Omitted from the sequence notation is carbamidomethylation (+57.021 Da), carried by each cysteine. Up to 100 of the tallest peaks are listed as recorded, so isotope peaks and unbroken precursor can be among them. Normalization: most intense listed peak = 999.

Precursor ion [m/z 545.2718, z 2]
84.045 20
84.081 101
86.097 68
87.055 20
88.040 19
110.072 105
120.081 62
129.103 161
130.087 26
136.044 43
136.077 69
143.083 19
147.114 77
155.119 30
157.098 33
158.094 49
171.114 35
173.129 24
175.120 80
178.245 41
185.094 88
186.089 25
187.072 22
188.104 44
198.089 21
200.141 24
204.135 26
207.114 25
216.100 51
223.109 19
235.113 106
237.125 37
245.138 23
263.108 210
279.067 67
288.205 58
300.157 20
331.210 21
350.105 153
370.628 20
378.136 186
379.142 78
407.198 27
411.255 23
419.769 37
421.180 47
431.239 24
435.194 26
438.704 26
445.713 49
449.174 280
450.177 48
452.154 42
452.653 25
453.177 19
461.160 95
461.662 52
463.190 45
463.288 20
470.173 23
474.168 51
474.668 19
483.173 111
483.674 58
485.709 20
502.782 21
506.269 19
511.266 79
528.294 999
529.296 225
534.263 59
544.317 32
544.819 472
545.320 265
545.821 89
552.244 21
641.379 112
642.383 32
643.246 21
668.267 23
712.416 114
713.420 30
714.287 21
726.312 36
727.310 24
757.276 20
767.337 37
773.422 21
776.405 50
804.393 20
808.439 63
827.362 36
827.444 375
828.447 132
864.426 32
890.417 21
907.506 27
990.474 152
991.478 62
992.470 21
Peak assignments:
528.294 y4+
827.444 y7+
449.174 b4+
529.296 y4+ M+1
263.108 b2+
378.136 b3+
350.105 M[Dioxidation]DA internal
990.474 y8+
828.447 y7+ M+1
712.416 y6+
641.379 y5+
235.113 a2+
175.120 y1+
511.266 y4-NH3+
379.142 b3+ M+1
86.097 immonium L/I
279.067 M[Dioxidation]D internal
991.478 y8+ M+1
158.094 y1-NH3+
450.177 b4+ M+1
421.180 a4+
463.190 M[Dioxidation]DAI internal
642.383 y5+ M+1
713.420 y6+ M+1
431.239 y3+
187.072 DA internal
84.045 immonium Q-NH3
300.157 DAI internal
88.040 immonium D
Likeliest peptide: VM[Dioxidation]DAIPQQR (90%)
Modified residues: dioxidation on M2
Elemental formula: C44H76N14O16S
Monoisotopic mass: 1088.5284 Da
Mass error: +0.6 ppm
Explained intensity: 52%
Cleavages seen: 7 of 8
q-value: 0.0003
Neutral mass: 1088.529 Da

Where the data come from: Sample organism: Prevotella intermedia ATCC 25611 = DSM 20706. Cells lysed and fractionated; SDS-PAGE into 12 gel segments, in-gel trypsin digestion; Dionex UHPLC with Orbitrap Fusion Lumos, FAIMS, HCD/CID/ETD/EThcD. The sample: strain: ATCC 25611. The sample was digested using trypsin. Source instrument: Orbitrap Fusion Lumos.